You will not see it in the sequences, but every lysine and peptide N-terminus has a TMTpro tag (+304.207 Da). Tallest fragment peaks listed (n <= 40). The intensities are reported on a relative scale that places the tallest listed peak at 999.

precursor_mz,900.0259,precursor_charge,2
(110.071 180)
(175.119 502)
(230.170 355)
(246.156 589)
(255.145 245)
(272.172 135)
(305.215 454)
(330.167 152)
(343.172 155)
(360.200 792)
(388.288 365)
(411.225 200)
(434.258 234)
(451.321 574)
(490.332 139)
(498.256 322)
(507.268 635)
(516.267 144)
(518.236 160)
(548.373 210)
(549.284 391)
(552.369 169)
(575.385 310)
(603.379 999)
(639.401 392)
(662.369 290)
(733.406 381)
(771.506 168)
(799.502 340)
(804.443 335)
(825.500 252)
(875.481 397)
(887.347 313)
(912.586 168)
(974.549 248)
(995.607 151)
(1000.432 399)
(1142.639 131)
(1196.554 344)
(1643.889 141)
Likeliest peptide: EDLAAAVSVSTK (confidence 99%)
Calculated monoisotopic mass: 1798.0333 Da
Intensity explained: 34%
Protein match: Tight junction protein 2 (Tjp2, Q9Z0U1)
Precursor neutral mass: 1798.037 Da
Peak annotations: 451.32 (y1) | 552.37 (y2) | 639.40 (y3) | 825.50 (y5) | 995.61 (y7) | 434.26 (b1) | 549.28 (b2) | 662.37 (b3) | 733.41 (b4) | 804.44 (b5) | 875.48 (b6) | 974.55 (b7) | 1142.64 (b9-18) | 305.22 (tag ion)

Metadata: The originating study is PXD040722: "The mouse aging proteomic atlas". Species sampled: Mus musculus. Experimental condition: strain: C57BL/6J; genotype: wild type; mixed in run: ages 6, 15, 24 and 30 months. enzyme=trypsin. Instrument: Orbitrap Fusion Lumos.